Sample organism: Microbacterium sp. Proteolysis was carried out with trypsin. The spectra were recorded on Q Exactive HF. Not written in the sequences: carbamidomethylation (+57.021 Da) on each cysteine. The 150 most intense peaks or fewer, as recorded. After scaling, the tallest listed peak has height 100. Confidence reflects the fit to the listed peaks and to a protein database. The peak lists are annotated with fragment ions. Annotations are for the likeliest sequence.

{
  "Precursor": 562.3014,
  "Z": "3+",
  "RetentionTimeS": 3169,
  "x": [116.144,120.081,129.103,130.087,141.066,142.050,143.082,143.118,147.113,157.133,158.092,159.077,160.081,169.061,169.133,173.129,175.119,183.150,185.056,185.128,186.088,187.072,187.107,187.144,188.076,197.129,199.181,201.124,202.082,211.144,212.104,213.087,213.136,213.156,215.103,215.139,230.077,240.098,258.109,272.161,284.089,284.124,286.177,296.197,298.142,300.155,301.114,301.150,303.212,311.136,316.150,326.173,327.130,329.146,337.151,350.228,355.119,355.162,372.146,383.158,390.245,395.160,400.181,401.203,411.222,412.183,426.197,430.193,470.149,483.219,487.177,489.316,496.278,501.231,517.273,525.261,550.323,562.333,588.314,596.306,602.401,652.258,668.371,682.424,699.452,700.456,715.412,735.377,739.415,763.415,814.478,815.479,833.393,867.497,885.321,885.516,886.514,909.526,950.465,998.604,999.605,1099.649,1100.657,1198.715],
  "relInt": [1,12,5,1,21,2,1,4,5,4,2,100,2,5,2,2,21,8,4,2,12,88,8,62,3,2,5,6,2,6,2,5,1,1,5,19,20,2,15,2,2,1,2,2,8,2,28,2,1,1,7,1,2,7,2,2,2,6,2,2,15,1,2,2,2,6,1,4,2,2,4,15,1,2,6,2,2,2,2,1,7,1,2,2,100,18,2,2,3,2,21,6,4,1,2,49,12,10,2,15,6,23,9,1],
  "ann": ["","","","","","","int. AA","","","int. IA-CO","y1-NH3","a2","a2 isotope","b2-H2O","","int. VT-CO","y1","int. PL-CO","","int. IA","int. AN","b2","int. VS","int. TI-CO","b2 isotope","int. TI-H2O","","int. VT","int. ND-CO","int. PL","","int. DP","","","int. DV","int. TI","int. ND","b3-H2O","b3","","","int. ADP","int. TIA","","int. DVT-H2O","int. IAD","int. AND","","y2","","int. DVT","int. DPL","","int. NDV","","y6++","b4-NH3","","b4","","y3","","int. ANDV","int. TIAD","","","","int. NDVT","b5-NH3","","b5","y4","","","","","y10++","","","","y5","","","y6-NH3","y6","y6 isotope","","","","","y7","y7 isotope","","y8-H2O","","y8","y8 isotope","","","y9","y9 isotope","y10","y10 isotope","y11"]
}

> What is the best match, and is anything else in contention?
DAANDVTIADPLVSKR
P(correct): 99%

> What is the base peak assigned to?
The ion at m/z 699.452 is y6, corresponding to the last 6 residues (PLVSKR), charge 1+.

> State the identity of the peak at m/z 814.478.
mz=814.478; ion=y7; description=the last 7 residues (DPLVSKR), charge 1+